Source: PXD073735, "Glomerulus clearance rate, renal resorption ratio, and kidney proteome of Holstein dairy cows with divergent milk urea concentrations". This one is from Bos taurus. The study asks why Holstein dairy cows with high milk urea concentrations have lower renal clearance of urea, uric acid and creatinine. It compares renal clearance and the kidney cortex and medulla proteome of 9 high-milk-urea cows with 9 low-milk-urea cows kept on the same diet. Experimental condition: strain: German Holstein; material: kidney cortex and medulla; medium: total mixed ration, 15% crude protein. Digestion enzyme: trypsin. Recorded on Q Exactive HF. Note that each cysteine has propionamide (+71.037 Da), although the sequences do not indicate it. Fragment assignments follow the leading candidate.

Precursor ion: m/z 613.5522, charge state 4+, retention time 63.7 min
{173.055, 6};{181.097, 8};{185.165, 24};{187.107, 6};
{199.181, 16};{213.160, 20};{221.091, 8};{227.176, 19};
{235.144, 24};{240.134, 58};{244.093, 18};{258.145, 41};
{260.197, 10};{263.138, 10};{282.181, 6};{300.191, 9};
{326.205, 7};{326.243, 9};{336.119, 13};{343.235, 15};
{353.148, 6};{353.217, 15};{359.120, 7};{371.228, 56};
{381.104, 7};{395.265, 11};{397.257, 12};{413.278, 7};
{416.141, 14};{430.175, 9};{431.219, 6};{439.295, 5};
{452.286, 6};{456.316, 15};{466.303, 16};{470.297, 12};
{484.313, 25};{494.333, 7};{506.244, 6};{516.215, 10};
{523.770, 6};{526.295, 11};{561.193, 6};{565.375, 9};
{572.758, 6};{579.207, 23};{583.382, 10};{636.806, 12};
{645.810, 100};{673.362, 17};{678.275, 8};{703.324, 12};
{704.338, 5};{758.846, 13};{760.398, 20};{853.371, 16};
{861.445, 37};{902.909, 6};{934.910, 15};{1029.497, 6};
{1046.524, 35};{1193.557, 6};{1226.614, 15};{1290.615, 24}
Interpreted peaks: 260.20 y(2) +LK; 397.26 y(3) +H; 526.30 y(4) +E; 673.36 y(5) +F; 760.40 y(6) +S; 861.45 y(7) +T; 1046.52 y(9) +GQ; 523.77 y(9)^2; 1193.56 y(10) +M[+15.9949]; 1290.62 y(11) +P; 645.81 y(11)^2; 703.32 y(12)^2 +D; 853.37 y(15)^2 +GDQ; 934.91 y(16)^2 +Y; 258.15 b(3) +ASV; 371.23 b(4) +L; 484.31 b(5) +I; 583.38 b(6) +V; 1029.50 y(9)-NH3; 1226.61 y(11)-CH4SO; 636.81 y(11)-H2O^2; 758.85 y(13)-NH3^2; 902.91 y(16)-CH4SO^2; 240.13 b(3)-H2O; 353.22 b(4)-H2O; 466.30 b(5)-H2O; 565.38 b(6)-H2O; 343.24 a(4); 456.32 a(5); 173.06 internal-GD; 185.17 internal-VL-CO; 187.11 internal-SV; 199.18 internal-LI-CO; 213.16 internal-VL; 221.09 internal-YG; 227.18 internal-LI; 235.14 internal-VY-CO; 244.09 internal-DQ; 263.14 internal-VY; 282.18 internal-SVL-H2O; 300.19 internal-SVL; 326.24 internal-VLI; 336.12 internal-YGD; 359.12 internal-DQD; 413.28 internal-SVLI; 416.14 internal-GDQD; 430.18 internal-PM[+15.9949]GQ
ID: ASVLIVYGDQDPM[+15.9949]GQTSFEHLK (confidence 99%)
Modifications: oxidation on M13
Precursor mass error: +0.4 ppm
Matched intensity: 86%
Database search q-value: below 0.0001
From protein: Putative protein-lysine deacylase ABHD14B (ABHD14B, A7YY28)
Residues: 152-173
Protein's organism: Bos taurus
Measured neutral mass: 2450.180 Da
Residues whose order the peaks leave open: A1-V3, G8-Q10, G14-Q15, L21-K22